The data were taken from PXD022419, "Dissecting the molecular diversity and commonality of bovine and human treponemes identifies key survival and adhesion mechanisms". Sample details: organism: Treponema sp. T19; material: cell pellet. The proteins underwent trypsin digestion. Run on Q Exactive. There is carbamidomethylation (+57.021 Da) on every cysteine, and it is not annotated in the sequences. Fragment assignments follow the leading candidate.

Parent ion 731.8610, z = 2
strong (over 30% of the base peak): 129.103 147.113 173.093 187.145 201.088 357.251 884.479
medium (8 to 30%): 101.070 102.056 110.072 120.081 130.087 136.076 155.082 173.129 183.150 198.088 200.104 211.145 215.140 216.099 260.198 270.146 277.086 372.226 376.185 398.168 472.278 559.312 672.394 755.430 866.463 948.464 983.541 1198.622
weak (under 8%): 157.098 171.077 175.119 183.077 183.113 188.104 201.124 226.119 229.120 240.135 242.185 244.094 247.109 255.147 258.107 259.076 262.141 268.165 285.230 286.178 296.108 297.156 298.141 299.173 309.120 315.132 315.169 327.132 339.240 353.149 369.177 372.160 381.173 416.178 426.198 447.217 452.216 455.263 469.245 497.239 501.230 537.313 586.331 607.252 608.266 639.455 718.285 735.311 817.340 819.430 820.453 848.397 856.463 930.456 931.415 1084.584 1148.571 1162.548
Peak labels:
102.056 E immonium
129.103 y1-H2O
130.087 y1-NH3
147.113 y1
173.093 a2
183.077 b2-H2O
201.088 b2
242.185 y2-H2O
260.198 y2
297.156 int(NTV-H2O)
315.132 b3
315.169 int(NTV)
339.240 y3-H2O
357.251 y3
398.168 b4-H2O
416.178 b4
472.278 y4
497.239 b5-H2O
559.312 y5
672.394 y6
755.430 y7-CH4SO
819.430 y7
884.479 y8-CH4SO
930.456 y8-H2O
948.464 y8
983.541 y9-CH4SO
1084.584 y10-CH4SO
Peptide: AENTVEM(+15.99)ISDPLK (prob. 0.99)
Modifications: oxidation on M7; Elemental formula: C61H103N15O24S; Calculated mass: 1461.7021 Da; Error: +3.6 ppm; Matched intensity: 48%; Protein: Uncharacterized protein (HMPREF9195_01499, A0AA87TEI0); Location: 24-36; Specificity: one end was not made by the enzyme